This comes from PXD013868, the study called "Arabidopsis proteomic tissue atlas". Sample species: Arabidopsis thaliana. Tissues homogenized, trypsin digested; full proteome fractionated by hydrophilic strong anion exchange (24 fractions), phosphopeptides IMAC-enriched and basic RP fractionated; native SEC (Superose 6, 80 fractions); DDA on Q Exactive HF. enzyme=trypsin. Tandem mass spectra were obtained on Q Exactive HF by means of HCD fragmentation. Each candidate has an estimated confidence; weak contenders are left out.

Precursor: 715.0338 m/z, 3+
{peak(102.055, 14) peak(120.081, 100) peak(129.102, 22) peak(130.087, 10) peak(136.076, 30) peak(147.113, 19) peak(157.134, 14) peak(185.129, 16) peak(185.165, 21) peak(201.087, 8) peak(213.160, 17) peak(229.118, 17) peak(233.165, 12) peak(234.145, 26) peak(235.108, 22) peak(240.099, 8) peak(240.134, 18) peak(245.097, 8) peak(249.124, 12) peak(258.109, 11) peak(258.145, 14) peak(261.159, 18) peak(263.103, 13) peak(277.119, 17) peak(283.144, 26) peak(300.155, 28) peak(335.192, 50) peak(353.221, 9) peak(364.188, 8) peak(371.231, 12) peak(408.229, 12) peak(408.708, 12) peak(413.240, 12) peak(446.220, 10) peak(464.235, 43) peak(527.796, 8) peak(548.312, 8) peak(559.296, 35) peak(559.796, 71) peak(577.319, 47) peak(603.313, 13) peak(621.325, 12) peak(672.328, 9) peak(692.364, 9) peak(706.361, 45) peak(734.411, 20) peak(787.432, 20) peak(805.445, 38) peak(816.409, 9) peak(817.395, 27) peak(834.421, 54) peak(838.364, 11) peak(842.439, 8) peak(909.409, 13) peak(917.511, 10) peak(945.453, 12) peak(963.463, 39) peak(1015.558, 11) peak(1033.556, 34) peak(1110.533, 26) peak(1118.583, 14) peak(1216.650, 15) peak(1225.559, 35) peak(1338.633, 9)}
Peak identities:
147.113,y1
234.145,y2
335.192,y3
464.235,y4
577.319,y5
706.361,y6
834.421,y7
963.463,y8
1110.533,y9
1225.559,y10
1338.633,y11
258.145,b2
371.231,b3
621.325,b5
734.411,b6
805.445,b7
1033.556,b9
129.102,y1-H2O
130.087,y1-NH3
446.220,y4-H2O
816.409,y7-H2O
817.395,y7-NH3
408.708,y7-H2O^2
945.453,y8-H2O
240.134,b2-H2O
353.221,b3-H2O
603.313,b5-H2O
787.432,b7-H2O
102.055,a1
157.134,int(IA-CO)
185.129,int(IA)
229.118,int(LD)
235.108,int(DF-CO)
240.099,int(EQ-H2O)
249.124,int(FE-CO)
258.109,int(EQ)
263.103,int(DF)
277.119,int(FE)
300.155,int(ALD)
364.188,int(LSY)
413.240,int(IALD)
120.081,immonium F
136.076,immonium Y
Best candidate: EKLSYIALDFEQELETSK (0.99)
PTMs: none
Elemental formula: C96H151N21O34
Precursor mass error: +3.0 ppm
Intensity explained: 74%
Cleavages seen: 15 of 17
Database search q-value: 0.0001
Neutral mass: 2142.080 Da
Order not fixed by the main ion series: E1-K2, S4-Y5